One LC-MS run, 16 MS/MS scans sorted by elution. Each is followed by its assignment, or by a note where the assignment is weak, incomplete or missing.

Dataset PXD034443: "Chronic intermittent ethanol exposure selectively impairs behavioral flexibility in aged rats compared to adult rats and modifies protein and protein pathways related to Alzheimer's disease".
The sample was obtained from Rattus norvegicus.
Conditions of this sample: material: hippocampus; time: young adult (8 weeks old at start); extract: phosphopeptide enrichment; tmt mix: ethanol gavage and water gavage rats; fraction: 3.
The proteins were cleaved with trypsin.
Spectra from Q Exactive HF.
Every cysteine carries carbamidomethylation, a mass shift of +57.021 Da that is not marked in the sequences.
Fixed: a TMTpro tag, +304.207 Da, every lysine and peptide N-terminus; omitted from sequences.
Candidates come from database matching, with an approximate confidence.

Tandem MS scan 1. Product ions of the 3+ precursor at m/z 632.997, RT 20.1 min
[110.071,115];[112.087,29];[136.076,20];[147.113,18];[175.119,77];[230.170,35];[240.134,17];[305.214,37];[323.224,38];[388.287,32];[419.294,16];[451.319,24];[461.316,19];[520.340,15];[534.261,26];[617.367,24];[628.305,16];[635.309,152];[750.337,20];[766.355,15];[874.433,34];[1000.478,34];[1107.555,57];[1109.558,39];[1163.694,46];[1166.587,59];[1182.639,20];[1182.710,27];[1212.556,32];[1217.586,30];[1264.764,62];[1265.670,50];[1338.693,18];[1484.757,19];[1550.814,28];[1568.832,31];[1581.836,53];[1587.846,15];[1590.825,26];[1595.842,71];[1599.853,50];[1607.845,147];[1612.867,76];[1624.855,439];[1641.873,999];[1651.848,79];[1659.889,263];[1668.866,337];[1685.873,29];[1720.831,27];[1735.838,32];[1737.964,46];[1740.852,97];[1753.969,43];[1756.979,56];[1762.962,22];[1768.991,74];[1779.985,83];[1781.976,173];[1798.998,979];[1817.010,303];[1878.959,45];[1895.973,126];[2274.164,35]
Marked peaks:
  175.119 y1 +R
  534.261 y6
  635.309 y7 +T
  750.337 y8 +D
  1182.639 y9 +K
  461.316 b1 +R
  1338.693 y11-H3PO4
  617.367 b3-H3PO4
  112.087 imm(R-NH3)
  305.214 intact tag
Plausible peptides: {"RS[+79.9663]SKDTSTGGGR": 0.55, "RSS[+79.9663]KDTSTGGGR": 0.35}
Same sequence; the site is what is uncertain.
Species: Rattus norvegicus

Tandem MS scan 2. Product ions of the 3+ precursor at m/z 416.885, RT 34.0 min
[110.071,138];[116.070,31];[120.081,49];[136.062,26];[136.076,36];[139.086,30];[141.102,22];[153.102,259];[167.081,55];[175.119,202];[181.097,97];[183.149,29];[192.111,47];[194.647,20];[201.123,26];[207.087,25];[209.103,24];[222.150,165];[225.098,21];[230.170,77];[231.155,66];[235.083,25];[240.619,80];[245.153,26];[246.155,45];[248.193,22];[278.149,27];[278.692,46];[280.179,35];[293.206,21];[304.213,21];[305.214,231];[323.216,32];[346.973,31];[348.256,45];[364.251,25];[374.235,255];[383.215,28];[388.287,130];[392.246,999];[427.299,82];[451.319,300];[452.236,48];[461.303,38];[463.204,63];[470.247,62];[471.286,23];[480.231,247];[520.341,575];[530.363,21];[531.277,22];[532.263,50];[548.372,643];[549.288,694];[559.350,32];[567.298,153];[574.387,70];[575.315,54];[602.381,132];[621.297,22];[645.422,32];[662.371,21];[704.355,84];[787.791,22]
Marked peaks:
  175.119 y1 +R
  246.155 y2 +A
  383.215 y3 +H
  192.111 y3^2
  392.246 b1 +S
  602.381 b3 +PL
  452.236 y4-H3PO4
  549.288 y5-H3PO4
  662.371 y6-H3PO4
  471.286 b2-H2O
  364.251 a1
  461.303 a2
  574.387 a3
  110.071 imm(H)
  305.214 intact tag
Plausible peptides: {"SPLPS[+79.9663]HAR": 0.99}
Mods: phosphorylation on S5; Elemental formula: C45[13C]7H87N14[15N]2O17P; Bonds covered: 5 of 7; Species: Rattus norvegicus

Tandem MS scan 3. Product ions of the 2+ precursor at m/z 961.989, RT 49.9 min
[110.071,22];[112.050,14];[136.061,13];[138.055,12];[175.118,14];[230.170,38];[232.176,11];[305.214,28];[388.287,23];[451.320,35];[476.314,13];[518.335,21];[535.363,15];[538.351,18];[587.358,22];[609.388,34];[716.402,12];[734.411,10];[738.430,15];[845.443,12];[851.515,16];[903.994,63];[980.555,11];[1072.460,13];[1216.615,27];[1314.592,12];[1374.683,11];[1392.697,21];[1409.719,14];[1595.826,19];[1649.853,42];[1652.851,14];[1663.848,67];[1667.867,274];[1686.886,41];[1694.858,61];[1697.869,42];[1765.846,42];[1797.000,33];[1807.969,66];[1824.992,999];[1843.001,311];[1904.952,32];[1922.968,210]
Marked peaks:
  451.320 y1 +K
  538.351 y2 +S
  609.388 y3 +A
  738.430 y4 +E
  851.515 y5 +L
  980.555 y6 +E
  518.335 b2 +GR
  1072.460 b6
  1314.592 b8 +LE
  587.358 b3-H3PO4
  716.402 b4-H3PO4
  845.443 b5-H3PO4
  1216.615 b8-H3PO4
  1374.683 b10-H3PO4
  1922.968 p
  305.214 intact tag
Plausible peptides: {"GRS[+79.9663]EEELEASK": 0.90}
Mods: phosphorylation on S3; Elemental formula: C65[13C]14H134N17[15N]4O31P; Bonds covered: 7 of 10

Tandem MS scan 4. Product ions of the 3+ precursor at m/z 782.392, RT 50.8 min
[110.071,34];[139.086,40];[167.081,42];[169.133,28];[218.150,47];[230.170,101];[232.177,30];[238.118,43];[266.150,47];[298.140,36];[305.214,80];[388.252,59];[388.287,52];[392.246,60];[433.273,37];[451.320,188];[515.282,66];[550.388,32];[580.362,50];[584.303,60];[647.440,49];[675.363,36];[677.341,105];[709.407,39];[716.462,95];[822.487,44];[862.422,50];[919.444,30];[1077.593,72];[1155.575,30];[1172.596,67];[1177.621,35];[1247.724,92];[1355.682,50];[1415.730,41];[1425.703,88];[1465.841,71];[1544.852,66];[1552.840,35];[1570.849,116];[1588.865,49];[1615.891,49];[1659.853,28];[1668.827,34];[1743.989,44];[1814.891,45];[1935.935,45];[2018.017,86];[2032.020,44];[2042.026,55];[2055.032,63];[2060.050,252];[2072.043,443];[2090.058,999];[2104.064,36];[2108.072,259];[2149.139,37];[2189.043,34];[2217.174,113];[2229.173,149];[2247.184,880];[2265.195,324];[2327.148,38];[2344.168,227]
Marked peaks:
  451.320 y1 +K
  580.362 y2 +E
  709.407 y3 +E
  822.487 y4 +I
  1668.827 y12
  433.273 b1 +Q
  677.341 b3 +ED
  862.422 b5 +GQ
  919.444 b6 +G
  1172.596 b8 +PR
  1570.849 y12-H3PO4
  1155.575 b8-NH3
  1425.703 b11-H3PO4
  305.214 intact tag
Plausible peptides: {"QEDGQGPRPSS[+79.9663]IEEK": 0.55, "QEDGQGPRPS[+79.9663]SIEEK": 0.30}
Same sequence; the site is what is uncertain.
Species: Rattus norvegicus

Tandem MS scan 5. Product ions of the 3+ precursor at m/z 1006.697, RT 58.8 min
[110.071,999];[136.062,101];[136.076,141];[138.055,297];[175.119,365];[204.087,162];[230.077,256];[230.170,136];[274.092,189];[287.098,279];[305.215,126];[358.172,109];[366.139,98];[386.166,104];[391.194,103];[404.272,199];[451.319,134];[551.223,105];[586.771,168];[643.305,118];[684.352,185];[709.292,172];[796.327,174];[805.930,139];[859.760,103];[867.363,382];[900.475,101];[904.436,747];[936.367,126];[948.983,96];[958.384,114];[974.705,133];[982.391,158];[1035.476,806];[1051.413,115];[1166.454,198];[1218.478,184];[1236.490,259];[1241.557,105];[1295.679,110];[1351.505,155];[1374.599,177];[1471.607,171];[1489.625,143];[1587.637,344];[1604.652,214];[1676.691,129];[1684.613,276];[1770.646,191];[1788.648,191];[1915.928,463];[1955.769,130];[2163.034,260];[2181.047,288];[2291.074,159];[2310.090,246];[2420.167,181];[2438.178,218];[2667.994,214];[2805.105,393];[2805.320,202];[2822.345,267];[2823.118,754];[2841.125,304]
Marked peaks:
  175.119 y1 +R
  391.194 y3 +SE
  551.223 y4 +C
  709.292 y6 +SA
  796.327 y7 +S
  867.363 y8 +A
  982.391 y9 +D
  684.352 b3 +YES
  904.436 b5 +YG
  1035.476 b6 +M
  586.771 b7^2 +H
  1684.613 b11
  1051.413 y10-H3PO4
  1236.490 y12-H3PO4
  1351.505 y13-H3PO4
  1241.557 b8-H3PO4
  1471.607 b10-H3PO4
  110.071 imm(H)
  136.076 imm(Y)
  305.215 intact tag
Plausible peptides: {"YESYGMHS[+79.9663]DDDANS[+79.9663]DASSACSER": 0.99}
Mods: phosphorylation on S8 and phosphorylation on S14; Elemental formula: C107[13C]7H171N31[15N]2O55P2S2; Bonds covered: 12 of 22; Species: Rattus norvegicus

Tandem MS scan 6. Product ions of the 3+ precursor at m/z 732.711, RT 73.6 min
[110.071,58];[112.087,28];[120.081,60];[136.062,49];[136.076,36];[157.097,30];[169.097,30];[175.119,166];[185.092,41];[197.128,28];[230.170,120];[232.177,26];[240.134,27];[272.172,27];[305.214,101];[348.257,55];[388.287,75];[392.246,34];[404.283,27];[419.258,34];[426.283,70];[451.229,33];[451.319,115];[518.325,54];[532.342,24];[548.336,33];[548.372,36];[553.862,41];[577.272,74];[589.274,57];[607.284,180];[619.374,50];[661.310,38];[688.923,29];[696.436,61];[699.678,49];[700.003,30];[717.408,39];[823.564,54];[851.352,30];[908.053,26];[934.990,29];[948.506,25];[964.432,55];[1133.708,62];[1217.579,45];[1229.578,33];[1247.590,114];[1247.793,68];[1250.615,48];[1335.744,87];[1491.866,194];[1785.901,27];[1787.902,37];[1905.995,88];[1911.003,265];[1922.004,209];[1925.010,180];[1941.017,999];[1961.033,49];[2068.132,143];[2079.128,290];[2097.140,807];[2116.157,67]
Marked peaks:
  175.119 y1 +R
  451.229 y3 +FE
  419.258 b1 +N
  426.283 b2^2 +K
  518.325 b4^2 +PS
  1247.793 b6 +VL
  688.923 b7^2 +E
  1491.866 b8 +D
  607.284 y5-H3PO4
  851.352 y7-H3PO4
  964.432 y8-H3PO4
  1247.590 y11-H3PO4
  823.564 a2
  112.087 imm(R-NH3)
  120.081 imm(F)
  305.214 intact tag
Plausible peptides: {"NKPSVLEDSS[+79.9663]FER": 0.65, "NKPSVLEDS[+79.9663]SFER": 0.35}
Same sequence; the site is what is uncertain.

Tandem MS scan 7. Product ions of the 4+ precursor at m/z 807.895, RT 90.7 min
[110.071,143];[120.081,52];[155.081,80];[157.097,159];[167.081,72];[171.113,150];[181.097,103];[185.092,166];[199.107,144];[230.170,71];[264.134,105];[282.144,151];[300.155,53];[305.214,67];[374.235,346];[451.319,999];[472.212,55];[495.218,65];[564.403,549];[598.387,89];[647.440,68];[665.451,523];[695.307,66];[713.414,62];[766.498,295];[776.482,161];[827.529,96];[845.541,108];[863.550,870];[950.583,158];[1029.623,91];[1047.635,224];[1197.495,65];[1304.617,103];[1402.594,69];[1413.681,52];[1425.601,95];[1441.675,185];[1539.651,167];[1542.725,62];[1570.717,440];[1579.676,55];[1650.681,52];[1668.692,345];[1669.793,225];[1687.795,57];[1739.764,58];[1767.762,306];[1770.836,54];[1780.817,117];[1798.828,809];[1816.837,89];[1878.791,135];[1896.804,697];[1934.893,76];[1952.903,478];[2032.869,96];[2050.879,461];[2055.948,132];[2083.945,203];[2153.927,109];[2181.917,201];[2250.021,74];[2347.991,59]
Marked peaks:
  451.319 y1 +K
  564.403 y2 +L
  665.451 y3 +T
  766.498 y4 +T
  863.550 y5 +P
  950.583 y6 +S
  1047.635 y7 +P
  472.212 b1 +S[+79.9663]
  1402.594 b11
  1539.651 b12 +H
  1668.692 b13 +E
  1767.762 b14 +V
  1896.804 b15 +E
  2050.879 b17 +PG
  2181.917 b18 +M
  647.440 y3-H2O
  845.541 y5-H2O
  1029.623 y7-H2O
  695.307 b4-H2O
  1304.617 b11-H3PO4
  1441.675 b12-H3PO4
  1570.717 b13-H3PO4
  1650.681 b13-H2O
  1669.793 b14-H3PO4
  1798.828 b15-H3PO4
  1878.791 b15-H2O
  1952.903 b17-H3PO4
  2032.869 b17-H2O
  2083.945 b18-H3PO4
  2347.991 b20-H2O
  1739.764 a14
  2153.927 a18
  155.081 internal PG
  157.097 internal PS-CO
  167.081 internal PS-H2O
  171.113 internal PT-CO
  181.097 internal PT-H2O
  185.092 internal PS
  199.107 internal PT
  264.134 internal PSP-H2O
  282.144 internal PSP
  300.155 internal PTT
  495.218 internal HEVE
  110.071 imm(H)
  305.214 intact tag
Plausible peptides: {"S[+79.9663]PGSGSQSSGWHEVEPGMPSPTTLK": 0.99}
Mods: phosphorylation on S1; Elemental formula: C124[13C]14H217N32[15N]4O48PS; Bonds covered: 14 of 24; Species: Rattus norvegicus

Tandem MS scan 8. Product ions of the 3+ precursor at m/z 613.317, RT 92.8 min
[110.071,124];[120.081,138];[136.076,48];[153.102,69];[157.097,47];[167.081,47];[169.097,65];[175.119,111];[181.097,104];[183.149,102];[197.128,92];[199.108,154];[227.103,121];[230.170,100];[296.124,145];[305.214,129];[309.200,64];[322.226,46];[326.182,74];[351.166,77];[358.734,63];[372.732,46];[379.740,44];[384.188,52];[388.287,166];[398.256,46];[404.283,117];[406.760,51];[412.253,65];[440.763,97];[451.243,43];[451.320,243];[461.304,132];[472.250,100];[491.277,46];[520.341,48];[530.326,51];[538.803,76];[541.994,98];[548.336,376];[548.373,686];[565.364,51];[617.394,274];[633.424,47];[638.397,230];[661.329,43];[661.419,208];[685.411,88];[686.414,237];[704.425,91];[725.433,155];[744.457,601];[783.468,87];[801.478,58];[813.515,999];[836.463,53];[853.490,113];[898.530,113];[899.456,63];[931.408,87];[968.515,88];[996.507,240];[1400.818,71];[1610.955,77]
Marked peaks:
  451.320 y1 +K
  548.373 y2 +P
  899.456 y5 +PSS[+79.9663]
  996.507 y6 +P
  404.283 b1 +V
  461.304 b2 +G
  548.336 b3 +S
  661.419 b4 +L
  617.394 y3-H3PO4
  309.200 y3-H3PO4^2
  704.425 y4-H3PO4
  801.478 y5-H3PO4
  898.530 y6-H3PO4
  530.326 b3-H2O
  744.457 b5-H3PO4
  520.341 a3
  633.424 a4
  305.214 intact tag
Plausible peptides: {"VGSLT[+79.9663]PPSS[+79.9663]PK": 0.98}
Mods: phosphorylation on T5 and phosphorylation on S9; Elemental formula: C63[13C]14H132N14[15N]4O28P2; Bonds covered: 8 of 10

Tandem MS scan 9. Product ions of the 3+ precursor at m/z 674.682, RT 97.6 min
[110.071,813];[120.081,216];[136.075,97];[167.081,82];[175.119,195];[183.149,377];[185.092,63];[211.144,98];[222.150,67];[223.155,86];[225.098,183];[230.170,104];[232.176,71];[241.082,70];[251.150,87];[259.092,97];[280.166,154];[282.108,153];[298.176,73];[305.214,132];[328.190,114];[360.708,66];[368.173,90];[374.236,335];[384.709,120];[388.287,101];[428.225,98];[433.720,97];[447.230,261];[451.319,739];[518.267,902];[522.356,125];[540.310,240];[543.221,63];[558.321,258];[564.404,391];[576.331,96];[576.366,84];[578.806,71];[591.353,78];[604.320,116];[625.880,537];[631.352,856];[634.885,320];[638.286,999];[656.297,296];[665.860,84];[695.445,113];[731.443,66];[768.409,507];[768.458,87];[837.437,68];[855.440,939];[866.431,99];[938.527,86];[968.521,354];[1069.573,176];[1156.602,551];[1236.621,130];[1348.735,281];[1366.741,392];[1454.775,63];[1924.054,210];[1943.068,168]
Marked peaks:
  175.119 y1 +R
  447.230 y5
  518.267 y6 +A
  631.352 y7 +L
  768.409 y8 +H
  384.709 y8^2
  855.440 y9 +S
  428.225 y9^2
  968.521 y10 +L
  1069.573 y11 +T
  1156.602 y12 +S
  578.806 y12^2
  1366.741 y14 +PI
  656.297 b3 +S[+79.9663]PS
  866.431 b5 +PI
  837.437 y9-H2O
  1348.735 y14-H2O
  558.321 b3-H3PO4
  638.286 b3-H2O
  768.458 b5-H3PO4
  1236.621 b9-H2O
  167.081 internal PS-H2O
  183.149 internal PI-CO
  185.092 internal PS
  211.144 internal PI
  223.155 internal HL-CO
  225.098 internal SH
  251.150 internal HL
  280.166 internal SPI-H2O
  298.176 internal SPI
  110.071 imm(H)
  305.214 intact tag
Plausible peptides: {"S[+79.9663]PSPISTLSHLAGSAGR": 0.98}
Mods: phosphorylation on S1; Elemental formula: C77[13C]7H142N23[15N]2O30P; Bonds covered: 10 of 16; Species: Rattus norvegicus

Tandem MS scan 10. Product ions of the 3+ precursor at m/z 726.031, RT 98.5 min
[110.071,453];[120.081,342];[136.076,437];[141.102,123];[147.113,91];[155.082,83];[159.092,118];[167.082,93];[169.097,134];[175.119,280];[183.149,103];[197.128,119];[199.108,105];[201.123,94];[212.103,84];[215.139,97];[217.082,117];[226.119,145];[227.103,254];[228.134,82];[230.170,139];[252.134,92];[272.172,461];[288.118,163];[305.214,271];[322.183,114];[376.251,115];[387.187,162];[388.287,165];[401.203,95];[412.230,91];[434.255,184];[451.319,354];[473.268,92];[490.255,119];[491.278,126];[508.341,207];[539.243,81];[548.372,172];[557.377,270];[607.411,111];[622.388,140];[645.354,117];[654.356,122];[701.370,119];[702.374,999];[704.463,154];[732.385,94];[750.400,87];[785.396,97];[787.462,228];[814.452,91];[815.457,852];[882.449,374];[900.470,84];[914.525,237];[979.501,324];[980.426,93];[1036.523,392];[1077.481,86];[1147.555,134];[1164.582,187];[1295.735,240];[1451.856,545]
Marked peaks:
  175.119 y1 +R
  272.172 y2 +P
  980.426 y8
  1077.481 y9 +P
  539.243 y9^2
  434.255 b1 +E
  491.278 b2 +G
  645.354 b4 +PG
  702.374 b5 +G
  815.457 b6 +I
  914.525 b7 +V
  412.230 y4-H3PO4
  654.356 y6-H3PO4
  785.396 y7-H3PO4
  882.449 y8-H3PO4
  979.501 y9-H3PO4
  490.255 y9-H3PO4^2
  1036.523 y10-H3PO4
  1164.582 y11-H3PO4
  473.268 b2-H2O
  787.462 a6
  155.082 internal GP
  212.103 internal GPG
  228.134 internal VQ
  252.134 internal GPP
  305.214 intact tag
Plausible peptides: {"EGPGGIVQGPPMLEAS[+79.9663]PR": 0.99}
Mods: phosphorylation on S16; Elemental formula: C85[13C]7H152N23[15N]2O31PS; Bonds covered: 10 of 17; Species: Rattus norvegicus

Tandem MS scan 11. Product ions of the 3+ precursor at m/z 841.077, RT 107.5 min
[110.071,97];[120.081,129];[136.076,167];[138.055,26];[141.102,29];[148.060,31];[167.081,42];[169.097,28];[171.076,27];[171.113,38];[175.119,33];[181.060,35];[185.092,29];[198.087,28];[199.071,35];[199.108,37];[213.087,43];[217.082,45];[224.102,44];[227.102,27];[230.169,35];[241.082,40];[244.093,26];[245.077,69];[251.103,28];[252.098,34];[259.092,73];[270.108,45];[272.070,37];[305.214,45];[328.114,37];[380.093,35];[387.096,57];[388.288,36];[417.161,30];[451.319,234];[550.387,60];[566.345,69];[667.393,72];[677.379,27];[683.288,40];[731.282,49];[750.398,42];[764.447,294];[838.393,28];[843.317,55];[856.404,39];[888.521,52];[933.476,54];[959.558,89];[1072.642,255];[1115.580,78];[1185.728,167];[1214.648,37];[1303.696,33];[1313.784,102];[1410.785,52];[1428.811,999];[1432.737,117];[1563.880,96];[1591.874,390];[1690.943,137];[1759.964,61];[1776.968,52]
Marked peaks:
  148.060 y1 +E
  888.521 b5
  959.558 b6 +A
  1072.642 b7 +L
  1185.728 b8 +L
  1313.784 b9 +Q
  1428.811 b10 +D
  1591.874 b11 +Y
  1690.943 b12 +V
  259.092 y2-H2O
  417.161 y4-H2O
  1759.964 b13-H3PO4
  1563.880 a11
  244.093 internal QD
  136.076 imm(Y)
  305.214 intact tag
Plausible peptides: {"RAEVQALLQDYVS[+79.9663]TQSAEE": 0.50, "RAEVQALLQDYVSTQS[+79.9663]AEE": 0.35, "RAEVQALLQDYVST[+79.9663]QSAEE": 0.10}
Same sequence; the site is what is uncertain.

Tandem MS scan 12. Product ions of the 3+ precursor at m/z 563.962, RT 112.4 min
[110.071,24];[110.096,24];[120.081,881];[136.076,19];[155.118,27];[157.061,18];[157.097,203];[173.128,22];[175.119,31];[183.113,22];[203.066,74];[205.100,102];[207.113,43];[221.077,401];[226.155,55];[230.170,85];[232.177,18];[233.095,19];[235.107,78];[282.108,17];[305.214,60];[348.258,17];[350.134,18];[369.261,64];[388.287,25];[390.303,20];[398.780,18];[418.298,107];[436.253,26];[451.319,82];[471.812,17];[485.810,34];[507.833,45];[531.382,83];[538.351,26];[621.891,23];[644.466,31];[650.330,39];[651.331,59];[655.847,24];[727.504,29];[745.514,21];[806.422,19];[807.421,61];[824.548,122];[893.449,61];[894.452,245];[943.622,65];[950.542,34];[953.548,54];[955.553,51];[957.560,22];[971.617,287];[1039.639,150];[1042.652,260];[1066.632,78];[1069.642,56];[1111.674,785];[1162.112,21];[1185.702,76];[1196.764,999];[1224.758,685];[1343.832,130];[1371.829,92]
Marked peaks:
  221.077 y2 +SD
  369.261 b1^2 +K
  824.548 b2 +S
  971.617 b3 +F
  1042.652 b4 +A
  203.066 y2-H2O
  350.134 y3-H2O
  1111.674 b5-H3PO4
  1224.758 b6-H3PO4
  1371.829 b7-H3PO4
  943.622 a3
  207.113 internal SF-CO
  235.107 internal SF
  120.081 imm(F)
  305.214 intact tag
Plausible peptides: {"KSFAS[+79.9663]LFSD": 0.99}
Mods: phosphorylation on S5; Elemental formula: C62[13C]14H119N12[15N]4O24P; Bonds covered: 5 of 8

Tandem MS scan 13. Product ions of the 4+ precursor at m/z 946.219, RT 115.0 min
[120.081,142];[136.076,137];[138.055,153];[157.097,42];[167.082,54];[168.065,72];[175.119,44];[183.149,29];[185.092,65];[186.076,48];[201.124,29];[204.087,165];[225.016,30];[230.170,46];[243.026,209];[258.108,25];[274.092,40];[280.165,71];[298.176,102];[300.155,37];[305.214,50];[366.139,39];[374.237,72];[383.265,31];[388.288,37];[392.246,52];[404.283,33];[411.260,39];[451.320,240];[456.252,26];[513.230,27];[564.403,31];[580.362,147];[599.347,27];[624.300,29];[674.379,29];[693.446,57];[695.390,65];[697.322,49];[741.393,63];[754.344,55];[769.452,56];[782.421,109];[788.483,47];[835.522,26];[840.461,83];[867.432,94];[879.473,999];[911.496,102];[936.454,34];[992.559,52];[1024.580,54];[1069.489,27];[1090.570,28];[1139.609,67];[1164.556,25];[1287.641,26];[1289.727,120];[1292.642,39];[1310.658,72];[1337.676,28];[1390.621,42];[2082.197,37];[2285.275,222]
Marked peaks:
  451.320 y1 +K
  580.362 y2 +E
  695.390 y3 +D
  782.421 y4 +S
  879.473 y5 +P
  992.559 y6 +I
  1289.727 y9 +PSL
  697.322 b3 +S[+79.9663]PQ
  754.344 b4 +G
  867.432 b5 +L
  1069.489 b7 +SD
  1390.621 b10 +TGY
  599.347 b3-H3PO4
  769.452 b5-H3PO4
  936.454 b6-H2O
  1292.642 b10-H3PO4
  157.097 internal PS-CO
  167.082 internal PS-H2O
  185.092 internal PS
  201.124 internal LS
  280.165 internal IPS-H2O
  298.176 internal IPS
  300.155 internal LGE
  411.260 internal IPSL
  136.076 imm(Y)
  305.214 intact tag
Plausible peptides: {"S[+79.9663]PQGLSDTGYSSDGISGSLGEIPSLIPSDEK": 0.90}
Mods: phosphorylation on S1; Elemental formula: C147[13C]14H260N35[15N]4O62P; Bonds covered: 12 of 30; Species: Rattus norvegicus

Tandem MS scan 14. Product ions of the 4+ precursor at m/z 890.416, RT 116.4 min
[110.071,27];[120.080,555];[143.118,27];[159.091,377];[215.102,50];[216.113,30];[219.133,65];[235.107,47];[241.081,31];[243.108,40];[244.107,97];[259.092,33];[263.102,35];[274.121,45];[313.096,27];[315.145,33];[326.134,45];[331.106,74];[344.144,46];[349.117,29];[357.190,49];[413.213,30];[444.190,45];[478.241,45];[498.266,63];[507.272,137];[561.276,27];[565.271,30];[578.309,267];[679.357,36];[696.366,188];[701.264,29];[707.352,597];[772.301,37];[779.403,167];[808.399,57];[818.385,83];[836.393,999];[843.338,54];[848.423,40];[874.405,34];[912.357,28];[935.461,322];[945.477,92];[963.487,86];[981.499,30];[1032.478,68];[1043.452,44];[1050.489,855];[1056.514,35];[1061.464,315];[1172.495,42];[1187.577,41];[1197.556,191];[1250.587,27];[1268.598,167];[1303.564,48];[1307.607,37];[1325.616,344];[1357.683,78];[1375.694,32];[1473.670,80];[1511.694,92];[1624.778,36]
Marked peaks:
  219.133 y2 +SI
  498.266 y5 +HAA
  696.366 y7 +PT
  1061.464 y10 +PST[+79.9663]
  1303.564 y12 +NQ
  1473.670 y14 +GL
  507.272 b2 +SD
  578.309 b3 +A
  707.352 b4 +E
  836.393 b5 +E
  935.461 b6 +V
  1050.489 b7 +D
  1197.556 b8 +F
  1268.598 b9 +A
  1325.616 b10 +G
  1511.694 b11 +W
  1624.778 b12 +L
  779.403 y8-H3PO4
  963.487 y10-H3PO4
  1043.452 y10-H2O
  1172.495 y11-NH3
  1375.694 y14-H3PO4
  818.385 b5-H2O
  1032.478 b7-H2O
  1250.587 b9-H2O
  1307.607 b10-H2O
  679.357 a4
  808.399 a5
  215.102 internal VD
  216.113 internal GW-CO
  235.107 internal DF-CO
  241.081 internal EE-H2O
  243.108 internal NQ
  244.107 internal GW
  259.092 internal EE
  263.102 internal DF
  274.121 internal LC
  315.145 internal AGW
  326.134 internal EVD-H2O
  331.106 internal CST-H2O
  344.144 internal EVD
  349.117 internal CST
  357.190 internal GWL
  413.213 internal GLNQ
  478.241 internal PTHAA
  565.271 internal PTHAAS
  701.264 internal PST[+79.9663]PTH
  110.071 imm(H)
  120.080 imm(F)
  159.091 imm(W)
Plausible peptides: {"SDAEEVDFAGWLCSTIGLNQPST[+79.9663]PTHAASI": 0.98}
Mods: phosphorylation on T23; Elemental formula: C145[13C]7H234N37[15N]2O55PS; Bonds covered: 17 of 29; Species: Rattus norvegicus

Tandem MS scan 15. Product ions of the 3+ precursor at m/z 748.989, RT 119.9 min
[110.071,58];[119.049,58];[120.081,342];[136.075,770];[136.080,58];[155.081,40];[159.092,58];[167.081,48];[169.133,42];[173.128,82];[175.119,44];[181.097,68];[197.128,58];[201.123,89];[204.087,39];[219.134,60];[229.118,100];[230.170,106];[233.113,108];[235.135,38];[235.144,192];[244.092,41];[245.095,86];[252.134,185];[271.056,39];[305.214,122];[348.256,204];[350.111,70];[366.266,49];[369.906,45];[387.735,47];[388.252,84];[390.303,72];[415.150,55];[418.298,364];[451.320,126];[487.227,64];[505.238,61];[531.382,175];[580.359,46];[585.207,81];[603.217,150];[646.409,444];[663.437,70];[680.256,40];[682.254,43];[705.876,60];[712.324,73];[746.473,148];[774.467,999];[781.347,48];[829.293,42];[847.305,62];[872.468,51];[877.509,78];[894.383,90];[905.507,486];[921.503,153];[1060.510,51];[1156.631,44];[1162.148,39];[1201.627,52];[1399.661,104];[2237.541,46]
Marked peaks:
  233.113 y2 +VD
  418.298 b1 +I
  531.382 b2 +L
  646.409 b3 +D
  774.467 b4 +Q
  905.507 b5 +M
  1156.631 b8-H3PO4
  390.303 a1
  746.473 a4
  877.509 a5
  201.123 internal LD-CO
  229.118 internal LD
  244.092 internal DQ
  245.095 internal PM[+15.9949]
  350.111 internal PAT[+79.9663]
  136.075 imm(Y)
  305.214 intact tag
Plausible peptides: {"ILDQMPAT[+79.9663]PSS[+79.9663]PM[+15.9949]YVD": 0.70, "ILDQMPAT[+79.9663]PS[+79.9663]SPM[+15.9949]YVD": 0.10, "ILDQMPATPS[+79.9663]S[+79.9663]PM[+15.9949]YVD": 0.10}
Same sequence; the site is what is uncertain.
Species: Rattus norvegicus

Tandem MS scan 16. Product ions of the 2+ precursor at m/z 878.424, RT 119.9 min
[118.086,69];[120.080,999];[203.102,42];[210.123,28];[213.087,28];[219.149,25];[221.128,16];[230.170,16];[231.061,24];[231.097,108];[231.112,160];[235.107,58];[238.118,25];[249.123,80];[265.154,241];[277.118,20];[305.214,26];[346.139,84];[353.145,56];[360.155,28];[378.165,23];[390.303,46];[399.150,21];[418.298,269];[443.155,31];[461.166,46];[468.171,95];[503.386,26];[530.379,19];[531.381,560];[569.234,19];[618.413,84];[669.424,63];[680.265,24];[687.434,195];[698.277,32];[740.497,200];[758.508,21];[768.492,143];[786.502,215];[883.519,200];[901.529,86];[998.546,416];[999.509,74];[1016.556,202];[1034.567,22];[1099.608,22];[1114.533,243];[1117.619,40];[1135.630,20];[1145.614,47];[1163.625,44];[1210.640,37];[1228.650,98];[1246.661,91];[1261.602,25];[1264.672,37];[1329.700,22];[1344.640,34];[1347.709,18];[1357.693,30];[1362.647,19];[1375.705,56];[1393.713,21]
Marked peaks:
  118.086 y1 +V
  265.154 y2 +F
  418.298 b1 +L
  531.381 b2 +I
  618.413 b3 +S
  999.509 b6 +S[+79.9663]VD
  1114.533 b7 +D
  1261.602 b8 +F
  1362.647 b9 +T
  687.434 b4-H3PO4
  786.502 b5-H3PO4
  901.529 b6-H3PO4
  1016.556 b7-H3PO4
  1163.625 b8-H3PO4
  1264.672 b9-H3PO4
  1344.640 b9-H2O
  1393.713 b10-H3PO4
  390.303 a1
  503.386 a2
  203.102 internal TE-CO
  213.087 internal TE-H2O
  221.128 internal FT-CO
  231.061 internal DD
  231.097 internal TE
  231.112 internal FT-H2O
  249.123 internal FT
  277.118 internal EF
  360.155 internal FTE-H2O
  378.165 internal FTE
  120.080 imm(F)
  305.214 intact tag
Plausible peptides: {"LISS[+79.9663]VDDFTEFV": 0.98}
Mods: phosphorylation on S4; Elemental formula: C71[13C]7H120N13[15N]2O28P; Bonds covered: 9 of 11; Species: Rattus norvegicus